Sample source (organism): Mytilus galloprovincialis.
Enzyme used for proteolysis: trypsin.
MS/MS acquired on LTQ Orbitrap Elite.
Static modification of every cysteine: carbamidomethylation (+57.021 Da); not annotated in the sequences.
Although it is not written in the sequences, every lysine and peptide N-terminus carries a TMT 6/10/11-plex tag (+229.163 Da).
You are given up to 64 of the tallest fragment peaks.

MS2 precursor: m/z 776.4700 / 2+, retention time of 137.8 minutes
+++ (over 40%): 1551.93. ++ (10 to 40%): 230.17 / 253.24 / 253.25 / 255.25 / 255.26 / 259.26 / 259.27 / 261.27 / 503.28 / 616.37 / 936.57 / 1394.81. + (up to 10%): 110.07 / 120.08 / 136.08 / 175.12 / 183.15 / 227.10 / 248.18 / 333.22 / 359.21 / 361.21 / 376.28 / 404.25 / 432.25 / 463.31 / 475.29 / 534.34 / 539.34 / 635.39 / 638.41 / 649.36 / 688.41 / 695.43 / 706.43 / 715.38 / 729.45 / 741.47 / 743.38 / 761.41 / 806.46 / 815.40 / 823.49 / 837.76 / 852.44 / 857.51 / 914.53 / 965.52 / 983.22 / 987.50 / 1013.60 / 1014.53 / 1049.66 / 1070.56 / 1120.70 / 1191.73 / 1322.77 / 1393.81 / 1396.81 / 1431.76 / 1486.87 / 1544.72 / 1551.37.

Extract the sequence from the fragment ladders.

The neutral mass is 1550.925 Da for the 2+ precursor at m/z 776.4700.

Beginning at water plus a proton (19.018), read the y ions from the C-terminus:
y1 376.28: +357.26 = K(+229.16)
y2 539.34: +163.06 = Y
y3 638.41: +99.07 = V
y4 695.43: +57.02 = G
y5 823.49: +128.06 = Q
y6 936.57: +113.08 = L/I
y7 1049.66: +113.09 = L/I
y8 1120.70: +71.04 = A
y9 1191.73: +71.03 = A
From the last y ion to the whole peptide (MH+): 360.20 = M with the terminal +229.16

b ions, from the N-terminus, starting at a proton (1.007):
b1 361.21: +360.20 = M with the terminal +229.16
b2 432.25: +71.04 = A
b3 503.28: +71.03 = A
b4 616.37: +113.09 = L/I
b5 729.45: +113.08 = L/I
b6 857.51: +128.06 = Q
b7 914.53: +57.02 = G
b8 1013.60: +99.07 = V
Step from the final b ion to the whole peptide (MH+ - H2O): 520.32 = a gap that fits K(+229.16) + Y (order open)

It matches MAAIIQGVYK, which is 1550.926 Da by calculation. The mass differences alone cannot distinguish L from I.

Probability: 99%
Peak identities: 376.28 y1, 539.34 y2, 638.41 y3, 695.43 y4, 823.49 y5, 936.57 y6, 1049.66 y7, 1120.70 y8, 1191.73 y9, 361.21 b1, 432.25 b2, 503.28 b3, 616.37 b4, 729.45 b5, 857.51 b6, 914.53 b7, 1013.60 b8, 806.46 y5-17, 333.22 a1, 404.25 a2, 475.29 a3, 1551.93 precursor, 136.08 Y immonium, 230.17 whole tag